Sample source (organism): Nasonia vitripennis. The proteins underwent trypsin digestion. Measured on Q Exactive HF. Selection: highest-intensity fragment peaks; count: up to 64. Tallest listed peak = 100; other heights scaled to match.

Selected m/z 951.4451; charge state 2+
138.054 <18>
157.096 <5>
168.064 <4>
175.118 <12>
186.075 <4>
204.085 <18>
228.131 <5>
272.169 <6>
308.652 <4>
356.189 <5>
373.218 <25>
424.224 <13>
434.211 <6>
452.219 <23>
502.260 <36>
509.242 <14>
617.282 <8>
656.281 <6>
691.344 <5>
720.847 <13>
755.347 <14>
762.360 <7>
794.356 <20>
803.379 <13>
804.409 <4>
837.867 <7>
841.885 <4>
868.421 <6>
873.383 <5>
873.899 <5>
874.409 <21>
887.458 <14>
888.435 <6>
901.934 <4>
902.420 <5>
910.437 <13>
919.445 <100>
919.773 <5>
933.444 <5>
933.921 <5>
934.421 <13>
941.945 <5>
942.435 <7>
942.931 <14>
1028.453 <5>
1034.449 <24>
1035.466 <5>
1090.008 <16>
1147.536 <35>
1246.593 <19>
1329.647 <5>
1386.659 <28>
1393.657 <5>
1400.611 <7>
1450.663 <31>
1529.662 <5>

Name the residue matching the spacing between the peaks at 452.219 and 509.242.
The interval measures 57.023 and matches glycine (G), residue mass 57.021.

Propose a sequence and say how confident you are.
GVASHGM(ox)VLC(cam)ASVDEPTR (secure, 99%)

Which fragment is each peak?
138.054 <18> unknown
157.096 <5> b2
168.064 <4> unknown
175.118 <12> y1
186.075 <4> unknown
204.085 <18> unknown
228.131 <5> b3
272.169 <6> unknown
308.652 <4> unknown
356.189 <5> y3-NH3
373.218 <25> y3
424.224 <13> a5
434.211 <6> b5-H2O
452.219 <23> b5
502.260 <36> y4
509.242 <14> b6
617.282 <8> y5
656.281 <6> b7
691.344 <5> b8-CH4SO
720.847 <13> unknown
755.347 <14> b8
762.360 <7> y14-CH4SO^2
794.356 <20> y14^2
803.379 <13> y7
804.409 <4> unknown
837.867 <7> y15^2
841.885 <4> unknown
868.421 <6> b9
873.383 <5> y16^2
873.899 <5> unknown
874.409 <21> y8
887.458 <14> unknown
888.435 <6> unknown
901.934 <4> unknown
902.420 <5> unknown
910.437 <13> unknown
919.445 <100> prec-CH4SO^2
919.773 <5> unknown
933.444 <5> unknown
933.921 <5> unknown
934.421 <13> unknown
941.945 <5> unknown
942.435 <7> prec-H2O^2
942.931 <14> prec-NH3^2
1028.453 <5> b10
1034.449 <24> y9
1035.466 <5> unknown
1090.008 <16> unknown
1147.536 <35> y10
1246.593 <19> y11
1329.647 <5> unknown
1386.659 <28> y13-CH4SO
1393.657 <5> y12
1400.611 <7> b14
1450.663 <31> y13
1529.662 <5> b15

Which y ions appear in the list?
y1, y3, y4, y5, y7, y8, y9, y10, y11, y12, y13, y14, y15 and y16.

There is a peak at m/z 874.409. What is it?
You are looking at y8 at m/z 874.409, which corresponds to the last 8 residues (ASVDEPTR), charge 1+.

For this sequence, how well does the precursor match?
The error is -0.8 ppm, given a calculated m/z of 951.4458.

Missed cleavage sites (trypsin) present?
Zero missed sites.